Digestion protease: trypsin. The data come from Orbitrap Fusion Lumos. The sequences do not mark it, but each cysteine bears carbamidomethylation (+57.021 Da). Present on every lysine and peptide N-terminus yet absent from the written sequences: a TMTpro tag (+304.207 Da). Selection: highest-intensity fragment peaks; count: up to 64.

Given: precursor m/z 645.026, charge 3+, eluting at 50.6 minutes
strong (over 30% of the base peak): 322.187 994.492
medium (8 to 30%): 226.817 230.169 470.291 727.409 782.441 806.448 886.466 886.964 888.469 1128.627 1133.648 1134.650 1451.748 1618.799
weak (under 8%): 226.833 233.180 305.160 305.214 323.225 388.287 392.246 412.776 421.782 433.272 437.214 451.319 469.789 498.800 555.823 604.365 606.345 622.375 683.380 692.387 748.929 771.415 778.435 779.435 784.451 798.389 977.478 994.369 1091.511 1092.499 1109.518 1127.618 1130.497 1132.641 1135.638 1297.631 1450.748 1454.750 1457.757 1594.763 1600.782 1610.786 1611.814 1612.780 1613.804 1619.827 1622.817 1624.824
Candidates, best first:
- SKN(deam)GNTTAIDFR: 99%
Molecular formula: C71[13C]14H139N19[15N]4O27 | Theoretical neutral mass: 1932.0562 Da | Intensity explained: 47% | Precursor neutral mass: 1932.056 Da | Order not shown by the fragments: T7-A8, F11-R12
Annotated peaks: 322.187 -> y2, 437.214 -> y3, 994.492 -> y9, 1109.518 -> y10, 771.415 -> y11++, 392.246 -> b1, 412.776 -> b2++, 470.291 -> b3++, 498.800 -> b4++, 555.823 -> b5++, 606.345 -> b6++, 692.387 -> b8++, 748.929 -> b9++, 806.448 -> b10++, 305.160 -> y2-NH3, 1091.511 -> y10-H2O, 1092.499 -> y10-NH3, 683.380 -> b8-H2O++, 305.214 -> cleaved tag